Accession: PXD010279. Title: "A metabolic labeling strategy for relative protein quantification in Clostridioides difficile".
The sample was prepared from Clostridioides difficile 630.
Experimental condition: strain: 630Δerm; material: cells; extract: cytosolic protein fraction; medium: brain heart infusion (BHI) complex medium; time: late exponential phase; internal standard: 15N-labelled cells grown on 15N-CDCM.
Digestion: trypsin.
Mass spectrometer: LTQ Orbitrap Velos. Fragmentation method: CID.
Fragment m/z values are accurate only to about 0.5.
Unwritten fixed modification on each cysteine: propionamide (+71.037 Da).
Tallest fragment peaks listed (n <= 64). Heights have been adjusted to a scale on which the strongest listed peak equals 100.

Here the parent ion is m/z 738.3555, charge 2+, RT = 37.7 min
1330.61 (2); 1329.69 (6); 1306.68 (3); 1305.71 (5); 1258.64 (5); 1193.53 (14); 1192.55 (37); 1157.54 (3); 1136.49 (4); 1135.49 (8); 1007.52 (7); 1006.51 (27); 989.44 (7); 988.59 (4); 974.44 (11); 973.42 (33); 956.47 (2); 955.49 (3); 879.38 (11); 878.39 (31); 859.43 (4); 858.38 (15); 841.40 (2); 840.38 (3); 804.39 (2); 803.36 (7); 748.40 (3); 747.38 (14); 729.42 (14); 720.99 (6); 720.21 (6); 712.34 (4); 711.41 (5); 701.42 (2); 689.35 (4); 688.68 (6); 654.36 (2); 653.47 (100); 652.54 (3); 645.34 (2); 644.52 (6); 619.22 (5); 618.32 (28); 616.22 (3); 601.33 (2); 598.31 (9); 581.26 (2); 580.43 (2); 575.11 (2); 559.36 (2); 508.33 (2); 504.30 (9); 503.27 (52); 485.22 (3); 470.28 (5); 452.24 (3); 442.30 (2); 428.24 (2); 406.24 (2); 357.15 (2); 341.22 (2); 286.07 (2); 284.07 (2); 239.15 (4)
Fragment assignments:
406.24  y(4)
503.27  y(5)
618.32  y(6)
747.38  y(7)
878.39  y(8)
1006.51  y(9)
1135.49  y(10)
1192.55  y(11)
1305.71  y(12)
653.47  y(12) 2+
341.22  b(4)
470.28  b(5)
598.31  b(6)
858.38  b(8)
973.42  b(9)
1157.54  b(11)
1258.64  b(12)
1329.69  b(13)
485.22  y(5)-H2O
601.33  y(6)-NH3
988.59  y(9)-H2O
989.44  y(9)-NH3
452.24  b(5)-H2O
580.43  b(6)-H2O
581.26  b(6)-NH3
711.41  b(7)-H2O
840.38  b(8)-H2O
955.49  b(9)-H2O
504.30  y(5) M+1
619.22  y(6) M+1
748.40  y(7) M+1
859.43  b(8) M+1
879.38  y(8) M+1
974.44  b(9) M+1
1007.52  y(9) M+1
1136.49  y(10) M+1
1193.53  y(11) M+1
1306.68  y(12) M+1
1330.61  b(13) M+1
Peptide: VAIGEQMEDPSTAK, 0.99
Formula: C61H102N16O24S; Theoretical neutral mass: 1474.6974 Da